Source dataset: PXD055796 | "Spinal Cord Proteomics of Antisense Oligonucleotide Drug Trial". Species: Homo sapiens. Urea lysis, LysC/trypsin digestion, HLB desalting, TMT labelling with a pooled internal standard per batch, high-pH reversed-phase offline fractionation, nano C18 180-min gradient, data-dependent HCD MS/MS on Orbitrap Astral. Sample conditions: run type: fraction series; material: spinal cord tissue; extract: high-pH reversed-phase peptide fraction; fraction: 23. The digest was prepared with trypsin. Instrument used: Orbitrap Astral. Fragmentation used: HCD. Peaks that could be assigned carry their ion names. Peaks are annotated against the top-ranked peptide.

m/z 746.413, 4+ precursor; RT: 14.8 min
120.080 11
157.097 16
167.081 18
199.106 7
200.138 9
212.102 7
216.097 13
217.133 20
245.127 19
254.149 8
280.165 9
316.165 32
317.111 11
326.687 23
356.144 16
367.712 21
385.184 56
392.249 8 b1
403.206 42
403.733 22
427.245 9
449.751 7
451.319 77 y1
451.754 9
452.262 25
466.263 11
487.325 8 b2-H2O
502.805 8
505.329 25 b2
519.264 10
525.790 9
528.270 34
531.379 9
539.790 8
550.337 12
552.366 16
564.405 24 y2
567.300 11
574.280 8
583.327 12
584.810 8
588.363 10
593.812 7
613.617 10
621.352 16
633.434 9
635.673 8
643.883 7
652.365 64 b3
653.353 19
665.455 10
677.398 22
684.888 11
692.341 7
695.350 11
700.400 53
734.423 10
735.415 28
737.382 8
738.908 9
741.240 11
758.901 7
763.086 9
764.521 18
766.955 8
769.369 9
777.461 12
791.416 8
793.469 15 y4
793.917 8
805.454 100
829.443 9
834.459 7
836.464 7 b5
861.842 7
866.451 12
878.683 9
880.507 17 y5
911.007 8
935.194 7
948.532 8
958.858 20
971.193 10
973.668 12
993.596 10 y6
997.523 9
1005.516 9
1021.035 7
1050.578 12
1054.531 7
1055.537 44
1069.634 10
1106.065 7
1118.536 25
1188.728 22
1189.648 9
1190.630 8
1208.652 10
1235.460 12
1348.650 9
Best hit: (+304.21)-SLM(+15.99)PSLENLDLSQVAAISNDLK(+304.21)
How sure: 90%
Other possibilities: -
Mods: a TMTpro tag on the N-terminus, oxidation on M3 and a TMTpro tag on K22
Monoisotopic mass: 2981.6240 Da
Matched intensity: 16%
Cleavages seen: 9 of 21
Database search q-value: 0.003
Protein: Neurofilament light polypeptide (NEFL, P07196)
Precursor neutral mass: 2981.623 Da
Peptide ends: one end was not made by the enzyme
Stretches of unproven order: P4-S5, L6-A16, N19-D20